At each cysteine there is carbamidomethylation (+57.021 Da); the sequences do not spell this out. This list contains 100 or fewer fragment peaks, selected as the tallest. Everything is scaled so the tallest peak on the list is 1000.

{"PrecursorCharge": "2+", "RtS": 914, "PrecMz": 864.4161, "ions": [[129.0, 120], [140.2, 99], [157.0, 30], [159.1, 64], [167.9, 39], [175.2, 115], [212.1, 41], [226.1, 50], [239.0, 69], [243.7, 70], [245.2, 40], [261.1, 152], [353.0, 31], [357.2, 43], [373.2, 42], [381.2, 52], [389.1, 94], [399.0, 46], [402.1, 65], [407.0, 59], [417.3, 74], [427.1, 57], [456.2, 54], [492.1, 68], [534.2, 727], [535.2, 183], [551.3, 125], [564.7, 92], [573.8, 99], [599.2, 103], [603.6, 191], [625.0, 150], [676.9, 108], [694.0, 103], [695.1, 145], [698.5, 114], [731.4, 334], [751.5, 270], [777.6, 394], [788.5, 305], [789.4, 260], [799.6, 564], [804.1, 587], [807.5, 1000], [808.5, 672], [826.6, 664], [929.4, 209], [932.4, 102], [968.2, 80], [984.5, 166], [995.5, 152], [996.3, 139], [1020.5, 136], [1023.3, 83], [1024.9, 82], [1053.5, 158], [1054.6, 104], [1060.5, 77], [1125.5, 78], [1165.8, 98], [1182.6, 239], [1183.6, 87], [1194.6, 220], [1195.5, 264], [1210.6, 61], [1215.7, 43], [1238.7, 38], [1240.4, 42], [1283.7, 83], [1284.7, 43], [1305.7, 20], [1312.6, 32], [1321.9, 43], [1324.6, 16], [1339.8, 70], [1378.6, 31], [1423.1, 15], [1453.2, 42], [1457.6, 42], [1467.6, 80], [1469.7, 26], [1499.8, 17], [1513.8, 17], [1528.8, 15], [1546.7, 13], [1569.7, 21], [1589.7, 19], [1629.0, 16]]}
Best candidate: ASNGDTPTHEDLTKNK - confident
Calculated monoisotopic mass: 1726.8122 Da
Error: +3.1 ppm
Bond coverage: 8 of 15
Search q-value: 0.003
From protein: Protein 4.1 (Epb41, P48193)
Protein positions: 57-72
Protein's organism: Mus musculus
Residues the ladder does not order: A1-S2, N3-D5, P7-T8, H9-D11, N15-K16
Identified fragments: 261.1 y2 | 389.1 y3 | 603.6 y5 | 984.5 y8 | 1182.6 y10 | 1283.7 y11 | 1569.7 y14 | 159.1 b2 | 1125.5 b11 | 1238.7 b12 | 1339.8 b13 | 1467.6 b14 | 129.0 y1-H2O | 534.2 y9-H2O^2 | 427.1 b5-H2O | 245.2 a3 | 417.3 a5 | 1210.6 a12 | 1183.6 y10 13C | 1284.7 y11 13C

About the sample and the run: The sample analysed here came from Mus musculus. Sample conditions: strain: Swiss; material: brain synaptic membrane fraction; time: postnatal day 15; extract: immunoprecipitation, on-bead tryptic digest. Protease: trypsin. Acquired on Orbitrap Fusion Lumos with HCD. Fragment tolerance: 0.5 m/z.